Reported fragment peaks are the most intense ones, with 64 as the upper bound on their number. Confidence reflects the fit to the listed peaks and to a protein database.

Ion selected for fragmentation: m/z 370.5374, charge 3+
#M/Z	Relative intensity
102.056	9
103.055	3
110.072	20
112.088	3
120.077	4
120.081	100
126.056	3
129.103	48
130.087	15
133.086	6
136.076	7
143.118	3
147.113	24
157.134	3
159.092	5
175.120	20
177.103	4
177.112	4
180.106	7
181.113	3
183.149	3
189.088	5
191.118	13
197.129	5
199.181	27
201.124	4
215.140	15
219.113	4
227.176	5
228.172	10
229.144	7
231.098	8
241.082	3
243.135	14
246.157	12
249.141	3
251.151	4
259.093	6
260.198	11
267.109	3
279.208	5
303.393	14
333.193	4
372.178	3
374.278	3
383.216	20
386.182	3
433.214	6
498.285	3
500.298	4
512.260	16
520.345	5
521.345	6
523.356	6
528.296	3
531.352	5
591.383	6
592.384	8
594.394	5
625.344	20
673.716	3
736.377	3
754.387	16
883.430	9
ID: LLEELEHAR
Chance of being right: 0.99
Mods: none; Calculated monoisotopic mass: 1108.5877 Da; Precursor error: +2.4 ppm; Share of listed intensity explained: 30%; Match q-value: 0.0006; Specificity: one end was not made by the enzyme; Order not fixed by the main ion series: none
Fragment ions: 175.120 [y1]; 246.157 [y2]; 383.216 [y3]; 512.260 [y4]; 625.344 [y5]; 754.387 [y6]; 883.430 [y7]; 227.176 [b2]; 736.377 [y6-H2O]; 433.214 [y7-H2O 2+]; 199.181 [a2]; 372.178 [internal LEE]; 102.056 [Imm-E]; 110.072 [Imm-H]; 112.088 [Imm-R-NH3]

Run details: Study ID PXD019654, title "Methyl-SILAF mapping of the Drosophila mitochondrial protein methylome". Organism of origin: Drosophila melanogaster. Protease used: trypsin. Fragmentation: HCD.